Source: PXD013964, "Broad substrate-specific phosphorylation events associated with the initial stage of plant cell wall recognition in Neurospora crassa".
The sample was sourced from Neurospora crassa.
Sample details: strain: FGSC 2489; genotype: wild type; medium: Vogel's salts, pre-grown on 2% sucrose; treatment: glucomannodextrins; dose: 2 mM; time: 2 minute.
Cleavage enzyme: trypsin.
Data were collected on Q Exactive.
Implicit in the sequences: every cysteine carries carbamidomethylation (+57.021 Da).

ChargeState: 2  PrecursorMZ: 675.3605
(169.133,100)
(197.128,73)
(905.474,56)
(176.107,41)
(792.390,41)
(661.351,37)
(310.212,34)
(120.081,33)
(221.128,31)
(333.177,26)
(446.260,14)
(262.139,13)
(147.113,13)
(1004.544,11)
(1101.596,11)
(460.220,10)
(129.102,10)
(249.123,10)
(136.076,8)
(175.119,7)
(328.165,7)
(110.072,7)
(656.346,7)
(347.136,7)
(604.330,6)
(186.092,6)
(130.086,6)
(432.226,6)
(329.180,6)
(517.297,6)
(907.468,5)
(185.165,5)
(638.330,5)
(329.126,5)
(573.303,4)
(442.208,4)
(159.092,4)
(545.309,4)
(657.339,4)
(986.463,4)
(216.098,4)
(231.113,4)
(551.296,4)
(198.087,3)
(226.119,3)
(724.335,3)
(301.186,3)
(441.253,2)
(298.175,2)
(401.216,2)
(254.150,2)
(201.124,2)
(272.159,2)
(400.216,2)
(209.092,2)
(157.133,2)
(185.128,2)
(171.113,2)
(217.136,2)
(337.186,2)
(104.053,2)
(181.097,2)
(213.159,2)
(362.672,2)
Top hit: FTPVLMGSAIADK (confidence 0.99)
PTMs: none
Formula: C61H100N14O18S
Monoisotopic mass: 1348.7061 Da
Bonds covered: 11 of 12
Source protein: Elongation factor G, mitochondrial (mef1, Q7SH14)
Position in protein: 356-368
Organism: Neurospora crassa
Order not shown by the fragments: F1-T2
Marked peaks: 104.053: Imm-M | 120.081: Imm-F | 129.102: y1-H2O | 130.086: y1-NH3 | 147.113: y1 | 157.133: internal AI-CO | 169.133: internal PV-CO | 185.128: internal AI | 185.165: internal VL-CO | 197.128: internal PV | 198.087: internal GSA-H2O | 213.159: internal VL | 216.098: internal GSA | 221.128: a2 | 231.113: b2-H2O | 249.123: b2 | 254.150: internal SAI-H2O | 262.139: y2 | 272.159: internal SAI | 298.175: internal TPV | 310.212: internal PVL | 328.165: b3-H2O | 329.180: internal GSAI | 333.177: y3 | 347.136: internal MGSA | 441.253: internal PVLM | 446.260: y4 | 517.297: y5 | 551.296: y11(2+) | 604.330: y6 | 661.351: y7 | 792.390: y8 | 905.474: y9 | 1004.544: y10 | 1101.596: y11